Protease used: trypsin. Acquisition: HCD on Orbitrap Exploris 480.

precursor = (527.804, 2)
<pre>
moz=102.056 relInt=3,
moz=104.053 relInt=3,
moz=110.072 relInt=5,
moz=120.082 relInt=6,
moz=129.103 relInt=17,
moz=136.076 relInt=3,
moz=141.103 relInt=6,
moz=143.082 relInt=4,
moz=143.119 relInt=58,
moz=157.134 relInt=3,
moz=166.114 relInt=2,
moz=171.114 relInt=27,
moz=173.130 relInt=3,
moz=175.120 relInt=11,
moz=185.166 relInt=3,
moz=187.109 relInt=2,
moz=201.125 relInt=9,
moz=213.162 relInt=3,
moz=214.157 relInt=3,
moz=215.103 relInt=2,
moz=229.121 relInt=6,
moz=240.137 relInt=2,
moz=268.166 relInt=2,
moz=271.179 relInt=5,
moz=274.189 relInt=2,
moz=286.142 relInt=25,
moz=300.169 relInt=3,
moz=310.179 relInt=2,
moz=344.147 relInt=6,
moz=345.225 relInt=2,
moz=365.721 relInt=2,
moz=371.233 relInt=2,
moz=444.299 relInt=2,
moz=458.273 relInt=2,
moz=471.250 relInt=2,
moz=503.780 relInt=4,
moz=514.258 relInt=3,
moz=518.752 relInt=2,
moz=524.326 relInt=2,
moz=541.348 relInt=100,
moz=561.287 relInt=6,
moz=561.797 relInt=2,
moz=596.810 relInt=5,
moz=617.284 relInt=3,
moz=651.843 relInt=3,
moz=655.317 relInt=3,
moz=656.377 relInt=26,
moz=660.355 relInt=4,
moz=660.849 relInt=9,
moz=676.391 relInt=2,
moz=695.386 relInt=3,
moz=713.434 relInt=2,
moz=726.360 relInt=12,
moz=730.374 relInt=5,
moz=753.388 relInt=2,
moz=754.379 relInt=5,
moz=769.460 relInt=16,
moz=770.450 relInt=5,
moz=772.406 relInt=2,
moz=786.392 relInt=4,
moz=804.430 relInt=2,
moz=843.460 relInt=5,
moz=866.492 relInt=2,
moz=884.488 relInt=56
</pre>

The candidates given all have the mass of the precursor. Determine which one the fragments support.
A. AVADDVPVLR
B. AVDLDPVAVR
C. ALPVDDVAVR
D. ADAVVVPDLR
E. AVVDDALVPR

Candidate B, AVDLDPVAVR. Matched b and y fragment ions: 3 for A, 12 for B, 4 for C, 1 for D and 3 for E.

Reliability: 99%
Peak assignments: 541.35 y5, 143.12 a2, 884.49 y8, 171.11 b2, 656.38 y6, 286.14 b3, 769.46 y7, 175.12 y1, 201.13 internal DL-CO, 229.12 internal DL, 344.15 internal DLD, 271.18 y5 2+, 514.26 b5, 215.10 internal VD, 524.33 y5-NH3, 187.11 internal VD-CO, 274.19 y2, 345.23 y3, 444.30 y4, 268.17 internal PVA